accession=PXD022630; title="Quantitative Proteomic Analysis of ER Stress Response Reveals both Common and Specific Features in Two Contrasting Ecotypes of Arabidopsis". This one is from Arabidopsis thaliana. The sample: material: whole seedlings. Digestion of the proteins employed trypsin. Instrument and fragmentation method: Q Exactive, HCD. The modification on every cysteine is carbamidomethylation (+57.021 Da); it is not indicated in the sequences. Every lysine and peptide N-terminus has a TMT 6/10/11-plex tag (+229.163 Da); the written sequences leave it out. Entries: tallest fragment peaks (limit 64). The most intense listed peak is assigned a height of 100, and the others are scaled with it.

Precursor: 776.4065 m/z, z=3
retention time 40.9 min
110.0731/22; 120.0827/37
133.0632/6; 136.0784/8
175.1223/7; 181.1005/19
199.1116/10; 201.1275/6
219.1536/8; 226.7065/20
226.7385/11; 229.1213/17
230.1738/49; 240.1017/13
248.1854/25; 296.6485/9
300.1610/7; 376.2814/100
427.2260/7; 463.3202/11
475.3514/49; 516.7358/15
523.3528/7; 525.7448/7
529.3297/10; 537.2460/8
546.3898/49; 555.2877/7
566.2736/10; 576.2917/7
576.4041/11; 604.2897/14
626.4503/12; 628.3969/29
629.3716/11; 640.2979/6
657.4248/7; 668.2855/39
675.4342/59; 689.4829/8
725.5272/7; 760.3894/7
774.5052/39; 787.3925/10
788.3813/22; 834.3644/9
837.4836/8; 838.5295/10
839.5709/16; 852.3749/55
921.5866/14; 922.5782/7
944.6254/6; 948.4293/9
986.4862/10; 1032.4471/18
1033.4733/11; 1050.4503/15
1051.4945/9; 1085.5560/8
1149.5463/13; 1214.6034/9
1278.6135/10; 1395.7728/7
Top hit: M[Oxidation]CMPSPTVEQFVEAVK - good; MCM[Oxidation]PSPTVEQFVEAVK - speculative
Positional isomers that this scan does not fully resolve.
PTMs: oxidation on M1
Molecular formula: C96[13C]8H169N21[15N]2O30S3
Calculated mass: 2326.1777 Da
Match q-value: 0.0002
Order not shown by the fragments: M1-C2, P4-S5, P6-V8, E9-F11
Ions assigned under the best match:
110.0731/22 "unknown"; 120.0827/37 "F immonium"
133.0632/6 "unknown"; 136.0784/8 "unknown"
175.1223/7 "unknown"; 181.1005/19 "int PT-18"
199.1116/10 "int PT"; 201.1275/6 "int TV"
219.1536/8 "unknown"; 226.7065/20 "unknown"
226.7385/11 "unknown"; 229.1213/17 "int VE"
230.1738/49 "cleaved tag"; 240.1017/13 "unknown"
248.1854/25 "unknown"; 296.6485/9 "unknown"
300.1610/7 "int VEA"; 376.2814/100 "y1"
427.2260/7 "int PTVE"; 463.3202/11 "unknown"
475.3514/49 "y2"; 516.7358/15 "unknown"
523.3528/7 "unknown"; 525.7448/7 "unknown"
529.3297/10 "unknown"; 537.2460/8 "b2"
546.3898/49 "y3"; 555.2877/7 "int PTVEQ"
566.2736/10 "unknown"; 576.2917/7 "unknown"
576.4041/11 "unknown"; 604.2897/14 "b3-64"
626.4503/12 "unknown"; 628.3969/29 "unknown"
629.3716/11 "unknown"; 640.2979/6 "a3"
657.4248/7 "y4-18"; 668.2855/39 "b3"
675.4342/59 "y4"; 689.4829/8 "unknown"
725.5272/7 "unknown"; 760.3894/7 "unknown"
774.5052/39 "y5"; 787.3925/10 "unknown"
788.3813/22 "b5-64"; 834.3644/9 "b5-18"
837.4836/8 "unknown"; 838.5295/10 "unknown"
839.5709/16 "unknown"; 852.3749/55 "b5"
921.5866/14 "unknown"; 922.5782/7 "unknown"
944.6254/6 "unknown"; 948.4293/9 "unknown"
986.4862/10 "b7-64"; 1032.4471/18 "unknown"
1033.4733/11 "unknown"; 1050.4503/15 "unknown"
1051.4945/9 "unknown"; 1085.5560/8 "b8-64"
1149.5463/13 "b8"; 1214.6034/9 "b9-64"
1278.6135/10 "unknown"; 1395.7728/7 "unknown"